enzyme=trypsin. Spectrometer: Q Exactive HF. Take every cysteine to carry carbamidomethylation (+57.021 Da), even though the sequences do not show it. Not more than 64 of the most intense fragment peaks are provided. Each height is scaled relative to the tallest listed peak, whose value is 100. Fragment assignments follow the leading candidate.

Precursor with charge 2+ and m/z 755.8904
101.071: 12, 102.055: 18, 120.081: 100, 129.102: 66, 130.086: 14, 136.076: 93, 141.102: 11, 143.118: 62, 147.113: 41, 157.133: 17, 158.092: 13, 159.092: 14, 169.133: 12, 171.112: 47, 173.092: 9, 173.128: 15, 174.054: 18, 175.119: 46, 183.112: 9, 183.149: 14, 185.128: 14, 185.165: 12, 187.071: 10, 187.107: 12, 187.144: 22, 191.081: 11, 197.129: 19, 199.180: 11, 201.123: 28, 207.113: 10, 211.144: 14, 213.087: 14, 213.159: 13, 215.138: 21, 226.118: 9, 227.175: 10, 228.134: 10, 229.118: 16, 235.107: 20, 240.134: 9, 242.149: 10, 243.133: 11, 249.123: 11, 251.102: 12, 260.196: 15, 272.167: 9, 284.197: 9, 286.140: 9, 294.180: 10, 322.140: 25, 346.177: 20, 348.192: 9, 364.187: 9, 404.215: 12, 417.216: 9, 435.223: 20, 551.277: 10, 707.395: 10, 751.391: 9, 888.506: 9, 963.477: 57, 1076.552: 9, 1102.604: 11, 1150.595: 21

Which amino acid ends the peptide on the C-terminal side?
K (lysine).

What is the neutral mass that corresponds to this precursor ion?
Evaluating 2 × (m/z − 1.00728) gives 1509.766 Da.

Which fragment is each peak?
y1 147.113 | y4 404.215 | y5 551.277 | y7 751.391 | y9 963.477 | y10 1076.552 | b2 201.123 | b3 364.187 | b4 435.223 | y1-H2O 129.102 | y1-NH3 130.086 | b2-H2O 183.112 | b3-H2O 346.177 | b4-H2O 417.216 | a2 173.128 | int. SYA 322.140 | int. YAL 348.192 | F immonium 120.081 | Y immonium 136.076

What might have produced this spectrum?
LSYALPN[+0.9840]SLFAGQ[+0.9840]K 98%

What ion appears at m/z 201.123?
Peak at m/z 201.123, assigned b2: the first 2 residues (LS), charge 1+.

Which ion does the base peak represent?
Peak m/z 120.081 -> F immonium: the immonium ion of phenylalanine.

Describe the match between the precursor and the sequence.
The calculated m/z equals 755.8930; accordingly, the error equals -3.5 ppm.